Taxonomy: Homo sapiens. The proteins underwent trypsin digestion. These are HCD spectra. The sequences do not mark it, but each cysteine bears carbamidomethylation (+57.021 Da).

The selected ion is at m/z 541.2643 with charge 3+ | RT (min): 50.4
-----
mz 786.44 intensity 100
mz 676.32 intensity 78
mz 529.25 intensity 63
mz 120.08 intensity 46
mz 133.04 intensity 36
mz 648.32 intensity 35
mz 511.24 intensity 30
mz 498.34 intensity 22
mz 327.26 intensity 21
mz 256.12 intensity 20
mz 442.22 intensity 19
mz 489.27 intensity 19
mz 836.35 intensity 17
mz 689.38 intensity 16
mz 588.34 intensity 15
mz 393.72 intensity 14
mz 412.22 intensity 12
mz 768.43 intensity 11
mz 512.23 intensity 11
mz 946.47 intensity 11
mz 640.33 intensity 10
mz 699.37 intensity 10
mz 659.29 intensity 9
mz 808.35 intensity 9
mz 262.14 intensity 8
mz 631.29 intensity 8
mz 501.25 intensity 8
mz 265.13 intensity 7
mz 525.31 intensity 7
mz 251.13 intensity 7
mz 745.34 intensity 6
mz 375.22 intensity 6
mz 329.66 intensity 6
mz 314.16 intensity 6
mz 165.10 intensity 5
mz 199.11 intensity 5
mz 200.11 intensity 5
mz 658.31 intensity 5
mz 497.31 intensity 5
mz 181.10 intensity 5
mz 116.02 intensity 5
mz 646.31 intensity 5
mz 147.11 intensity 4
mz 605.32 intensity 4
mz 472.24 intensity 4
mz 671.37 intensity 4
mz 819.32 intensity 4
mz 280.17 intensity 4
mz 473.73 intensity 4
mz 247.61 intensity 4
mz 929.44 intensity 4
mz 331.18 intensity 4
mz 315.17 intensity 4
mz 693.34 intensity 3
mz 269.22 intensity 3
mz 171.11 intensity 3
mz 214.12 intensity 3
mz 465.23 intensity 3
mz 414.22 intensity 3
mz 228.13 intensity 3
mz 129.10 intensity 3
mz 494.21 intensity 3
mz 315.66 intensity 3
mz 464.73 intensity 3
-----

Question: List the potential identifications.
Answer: [Carbamyl]-RNQSFCPTVNLDK [0.99]

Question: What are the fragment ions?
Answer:
120.08	imm. F
129.10	y1-H2O
133.04	imm. C(cam)
147.11	y1
171.11	PT-CO internal
181.10	PT-H2O internal
199.11	PT internal
200.11	b1
214.12	VN internal
228.13	NL internal
256.12	b4-H2O++
262.14	y2
265.13	b4++
314.16	b2
315.17	TVN internal
329.66	b5-H2O++
375.22	y3
393.72	y7++
412.22	PTVN internal
414.22	a3
442.22	b3
464.73	y8-H2O++
465.23	y8-H2O++ isotope
472.24	y4-NH3
473.73	y8++
489.27	y4
501.25	a4
511.24	b4-H2O
525.31	PTVNL internal
529.25	b4
588.34	y5
640.33	PTVNLD internal
646.31	y11-NH3++
648.32	a5
658.31	b5-H2O
659.29	b5-NH3
671.37	y6-H2O
676.32	b5
689.38	y6
768.43	y7-H2O
786.44	y7
808.35	a6
819.32	b6-NH3
836.35	b6
929.44	y8-NH3
946.47	y8

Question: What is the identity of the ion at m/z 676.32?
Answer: The ion at m/z 676.32 is b5, corresponding to the first 5 residues (RNQSF), charge 1+.

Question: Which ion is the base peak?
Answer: m/z 786.44: y7, the last 7 residues (PTVNLDK), charge 1+.